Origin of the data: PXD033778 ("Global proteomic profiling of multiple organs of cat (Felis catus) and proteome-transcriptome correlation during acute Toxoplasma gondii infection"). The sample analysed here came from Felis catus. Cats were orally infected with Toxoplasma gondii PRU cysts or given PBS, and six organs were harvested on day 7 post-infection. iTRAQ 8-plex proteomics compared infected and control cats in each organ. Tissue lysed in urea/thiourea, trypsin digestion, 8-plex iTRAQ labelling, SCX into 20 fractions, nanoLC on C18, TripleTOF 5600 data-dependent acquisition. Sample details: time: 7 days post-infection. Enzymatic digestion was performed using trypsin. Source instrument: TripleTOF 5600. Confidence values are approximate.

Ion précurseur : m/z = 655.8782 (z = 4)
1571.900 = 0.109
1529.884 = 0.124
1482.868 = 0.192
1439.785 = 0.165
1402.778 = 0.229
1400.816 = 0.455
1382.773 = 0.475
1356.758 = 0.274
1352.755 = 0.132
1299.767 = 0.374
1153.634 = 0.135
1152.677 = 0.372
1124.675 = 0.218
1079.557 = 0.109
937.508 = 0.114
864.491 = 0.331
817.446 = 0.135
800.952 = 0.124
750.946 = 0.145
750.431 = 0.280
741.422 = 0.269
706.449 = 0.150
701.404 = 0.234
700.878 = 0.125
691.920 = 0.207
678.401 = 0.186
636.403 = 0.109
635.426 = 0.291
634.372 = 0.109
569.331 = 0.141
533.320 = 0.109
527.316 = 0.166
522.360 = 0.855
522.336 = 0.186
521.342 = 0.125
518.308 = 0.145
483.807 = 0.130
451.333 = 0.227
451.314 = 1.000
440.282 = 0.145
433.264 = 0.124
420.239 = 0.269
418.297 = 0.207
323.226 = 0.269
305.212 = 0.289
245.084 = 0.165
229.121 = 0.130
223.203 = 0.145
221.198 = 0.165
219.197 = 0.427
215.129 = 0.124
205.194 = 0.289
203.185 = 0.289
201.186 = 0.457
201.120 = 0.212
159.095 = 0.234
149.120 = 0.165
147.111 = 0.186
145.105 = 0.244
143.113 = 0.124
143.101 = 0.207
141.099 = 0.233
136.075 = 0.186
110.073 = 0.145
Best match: [iTRAQ8plex]-DK[iTRAQ8plex]NSVFTVLDEEIAK[iTRAQ8plex] (99%)
Molecular formula: C96[13C]21H194N27[15N]3O36
Precursor error: -1.9 ppm
Bonds covered: 9 of 14
Protein: Microtubule actin crosslinking factor 1 (MACF1, A0ABI8AGN4)
Measured neutral mass: 2619.484 Da
Explained peaks:
ion	m/z
cleaved tag	305.212
b1	420.239
y1	451.314
b4-18^2	518.308
y2	522.360
b4^2	527.316
b8-18^2	741.422
b8^2	750.431
b10^2	864.491
b5	1152.677
b6	1299.767
b7-18	1382.773
b7	1400.816
b8-17	1482.868